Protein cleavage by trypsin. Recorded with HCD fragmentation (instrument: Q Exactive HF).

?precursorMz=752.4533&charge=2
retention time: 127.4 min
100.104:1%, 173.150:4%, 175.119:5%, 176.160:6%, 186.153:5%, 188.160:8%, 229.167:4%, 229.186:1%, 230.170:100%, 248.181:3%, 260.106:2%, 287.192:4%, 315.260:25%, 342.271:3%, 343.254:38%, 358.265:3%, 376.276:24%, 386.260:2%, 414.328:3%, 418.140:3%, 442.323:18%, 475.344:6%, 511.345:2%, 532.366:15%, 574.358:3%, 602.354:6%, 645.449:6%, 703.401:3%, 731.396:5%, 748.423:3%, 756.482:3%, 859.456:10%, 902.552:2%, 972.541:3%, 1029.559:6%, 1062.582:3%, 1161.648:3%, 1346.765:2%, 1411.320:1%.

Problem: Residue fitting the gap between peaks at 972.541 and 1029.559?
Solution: The peaks are 57.018 apart, matching glycine (G) with residue mass 57.021.

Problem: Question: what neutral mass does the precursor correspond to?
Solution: Result 1502.892 Da; calc: (m/z − 1.00728) × 2.

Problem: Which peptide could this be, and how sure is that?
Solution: [TMT6plex]-IVC[Carbamidomethyl]EQLGVK[TMT6plex] - 0.99

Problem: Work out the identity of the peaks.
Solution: [(230.170, "intact tag"), (343.254, "b1"), (315.260, "a1"), (376.276, "y1"), (442.323, "b2"), (532.366, "y3"), (859.456, "b5"), (602.354, "b3"), (1029.559, "b7"), (645.449, "y4"), (475.344, "y2"), (731.396, "b4"), (972.541, "b6"), (1062.582, "y7"), (574.358, "a3"), (414.328, "a2"), (1161.648, "y8"), (756.482, "y5-17"), (703.401, "a4"), (358.265, "y1-18"), (418.140, "int. C[Carbamidomethyl]EQ"), (902.552, "y6"), (260.106, "int. VC[Carbamidomethyl]")]

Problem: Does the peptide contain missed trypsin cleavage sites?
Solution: No missed cleavages.

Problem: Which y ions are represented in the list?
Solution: y1, y2, y3, y4, y6, y7 and y8.

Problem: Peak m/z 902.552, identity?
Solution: Peak at m/z 902.552, assigned y6: the last 6 residues (EQLGVK), charge 1+.